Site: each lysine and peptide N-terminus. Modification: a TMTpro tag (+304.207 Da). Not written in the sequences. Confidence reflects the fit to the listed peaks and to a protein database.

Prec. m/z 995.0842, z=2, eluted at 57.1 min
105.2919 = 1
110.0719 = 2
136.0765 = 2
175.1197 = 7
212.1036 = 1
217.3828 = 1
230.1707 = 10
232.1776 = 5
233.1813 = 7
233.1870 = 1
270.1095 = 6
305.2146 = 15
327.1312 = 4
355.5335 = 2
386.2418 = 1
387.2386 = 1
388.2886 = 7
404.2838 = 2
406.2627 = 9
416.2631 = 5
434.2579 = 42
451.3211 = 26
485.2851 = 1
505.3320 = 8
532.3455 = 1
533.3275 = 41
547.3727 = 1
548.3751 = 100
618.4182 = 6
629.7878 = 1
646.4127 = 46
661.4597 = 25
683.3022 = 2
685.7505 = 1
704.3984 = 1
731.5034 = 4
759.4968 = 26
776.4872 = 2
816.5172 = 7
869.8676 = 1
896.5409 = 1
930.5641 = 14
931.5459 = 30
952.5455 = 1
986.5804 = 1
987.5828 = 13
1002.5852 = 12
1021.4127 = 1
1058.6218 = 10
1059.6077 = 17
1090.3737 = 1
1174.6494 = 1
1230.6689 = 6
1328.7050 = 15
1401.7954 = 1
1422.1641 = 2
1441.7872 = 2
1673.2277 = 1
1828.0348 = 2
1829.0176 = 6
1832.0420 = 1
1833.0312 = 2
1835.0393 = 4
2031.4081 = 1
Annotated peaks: 451.3211 is y1 | 548.3751 is y2 | 661.4597 is y3 | 776.4872 is y4 | 930.5641 is y6 | 987.5828 is y7 | 1058.6218 is y8 | 1230.6689 is y10 | 434.2579 is b1 | 533.3275 is b2 | 646.4127 is b3 | 759.4968 is b4 | 816.5172 is b5 | 931.5459 is b6 | 1002.5852 is b7 | 1059.6077 is b8 | 1328.7050 is b11 | 1441.7872 is b12 | 485.2851 is y7-18^2 | 406.2627 is a1 | 505.3320 is a2 | 618.4182 is a3 | 731.5034 is a4 | 212.1036 is internal GPG | 270.1095 is internal PGD | 327.1312 is internal GPGD | 305.2146 is whole tag
Proposed sequence: EVLLGDAGPGDLPK
Assignment confidence: 99%
Monoisotopic mass: 1988.1439 Da
Bonds covered: 12 of 13
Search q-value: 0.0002
From protein: Acetyl-coenzyme A transporter 1 (Slc33a1, Q99J27)
Residues: 50-63

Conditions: The biological material was derived from Mus musculus. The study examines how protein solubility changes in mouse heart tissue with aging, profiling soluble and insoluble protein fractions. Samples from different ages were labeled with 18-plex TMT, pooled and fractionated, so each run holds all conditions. Recorded for this sample: material: heart tissue; fraction: 31. The enzyme used for digestion was trypsin. The peptide ions were fragmented by HCD; the mass spectrometer was Q Exactive HF.